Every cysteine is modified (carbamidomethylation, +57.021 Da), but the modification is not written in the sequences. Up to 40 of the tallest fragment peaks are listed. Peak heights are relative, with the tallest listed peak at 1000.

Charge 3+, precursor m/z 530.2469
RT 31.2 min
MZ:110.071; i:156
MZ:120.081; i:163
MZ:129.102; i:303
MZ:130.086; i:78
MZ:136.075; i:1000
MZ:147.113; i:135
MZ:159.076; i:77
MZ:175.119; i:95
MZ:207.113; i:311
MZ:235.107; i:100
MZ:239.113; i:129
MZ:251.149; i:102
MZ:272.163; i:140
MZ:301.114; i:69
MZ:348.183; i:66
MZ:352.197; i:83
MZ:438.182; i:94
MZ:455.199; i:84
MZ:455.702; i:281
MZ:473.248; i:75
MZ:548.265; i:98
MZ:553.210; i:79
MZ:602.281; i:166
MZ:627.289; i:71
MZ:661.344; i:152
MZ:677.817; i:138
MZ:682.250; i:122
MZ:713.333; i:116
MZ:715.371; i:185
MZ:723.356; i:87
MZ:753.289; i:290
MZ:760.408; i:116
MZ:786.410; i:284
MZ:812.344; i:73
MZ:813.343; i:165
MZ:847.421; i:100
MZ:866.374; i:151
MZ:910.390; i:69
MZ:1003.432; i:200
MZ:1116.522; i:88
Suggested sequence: YATHLHLAEDCMK
Confidence: almost certain
Elemental formula: C68H105N19O21S2; Explained intensity: 62%; Bonds covered: 11 of 12; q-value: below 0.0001; Taxon: Nasonia vitripennis; Observed mass: 1587.719 Da; Residues the ladder does not order: C11-M12
Labelled peaks:
MZ:110.071; i:156; assignment:imm(H)
MZ:120.081; i:163; assignment:?
MZ:129.102; i:303; assignment:y1-18
MZ:130.086; i:78; assignment:y1-17
MZ:136.075; i:1000; assignment:imm(Y)
MZ:147.113; i:135; assignment:y1
MZ:159.076; i:77; assignment:?
MZ:175.119; i:95; assignment:?
MZ:207.113; i:311; assignment:a2
MZ:235.107; i:100; assignment:b2
MZ:239.113; i:129; assignment:int. TH
MZ:251.149; i:102; assignment:int. HL
MZ:272.163; i:140; assignment:?
MZ:301.114; i:69; assignment:?
MZ:348.183; i:66; assignment:?
MZ:352.197; i:83; assignment:int. THL
MZ:438.182; i:94; assignment:y3
MZ:455.199; i:84; assignment:b4-18
MZ:455.702; i:281; assignment:?
MZ:473.248; i:75; assignment:?
MZ:548.265; i:98; assignment:?
MZ:553.210; i:79; assignment:y4
MZ:602.281; i:166; assignment:?
MZ:627.289; i:71; assignment:y10^2
MZ:661.344; i:152; assignment:?
MZ:677.817; i:138; assignment:y11^2
MZ:682.250; i:122; assignment:y5
MZ:713.333; i:116; assignment:y12^2
MZ:715.371; i:185; assignment:?
MZ:723.356; i:87; assignment:b6
MZ:753.289; i:290; assignment:y6
MZ:760.408; i:116; assignment:?
MZ:786.410; i:284; assignment:?
MZ:812.344; i:73; assignment:?
MZ:813.343; i:165; assignment:?
MZ:847.421; i:100; assignment:?
MZ:866.374; i:151; assignment:y7
MZ:910.390; i:69; assignment:?
MZ:1003.432; i:200; assignment:y8
MZ:1116.522; i:88; assignment:y9

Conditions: The sample material stems from Nasonia vitripennis. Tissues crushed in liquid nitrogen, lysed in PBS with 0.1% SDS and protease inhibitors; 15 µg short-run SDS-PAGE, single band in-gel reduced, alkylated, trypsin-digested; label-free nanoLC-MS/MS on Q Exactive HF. The protease here was trypsin. MS used: Q Exactive HF.